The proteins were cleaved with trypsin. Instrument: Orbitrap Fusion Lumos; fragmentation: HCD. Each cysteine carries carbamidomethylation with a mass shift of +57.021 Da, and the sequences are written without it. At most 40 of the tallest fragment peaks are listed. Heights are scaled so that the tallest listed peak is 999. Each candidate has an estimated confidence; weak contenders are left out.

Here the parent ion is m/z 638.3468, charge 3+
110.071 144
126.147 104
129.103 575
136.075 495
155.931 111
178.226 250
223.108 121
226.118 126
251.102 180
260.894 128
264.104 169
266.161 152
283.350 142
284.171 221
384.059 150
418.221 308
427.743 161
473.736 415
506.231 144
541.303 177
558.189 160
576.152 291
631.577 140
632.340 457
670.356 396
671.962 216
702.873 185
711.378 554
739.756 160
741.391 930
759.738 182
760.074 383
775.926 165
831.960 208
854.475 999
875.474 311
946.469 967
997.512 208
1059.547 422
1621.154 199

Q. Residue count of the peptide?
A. 16 residues long.

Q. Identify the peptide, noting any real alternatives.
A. YSLKPNDQILAEEKHK (99%)

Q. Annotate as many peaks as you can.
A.
110.071 → imm. H
129.103 → y1-H2O
136.075 → imm. Y
223.108 → a2
251.102 → b2
266.161 → y2-H2O
284.171 → y2
427.743 → y7(2+)
473.736 → b8(2+)
541.303 → y4
632.340 → precursor-H2O(3+)
670.356 → y5
702.873 → y12-NH3(2+)
711.378 → y12(2+)
741.391 → y6
831.960 → y14(2+)
854.475 → y7
875.474 → y15(2+)
946.469 → b8
1059.547 → b9

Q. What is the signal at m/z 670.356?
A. The ion observed at m/z 670.356 is y5. It represents the last 5 residues (EEKHK), charge 1+.

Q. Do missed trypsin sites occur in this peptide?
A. 1, after K14.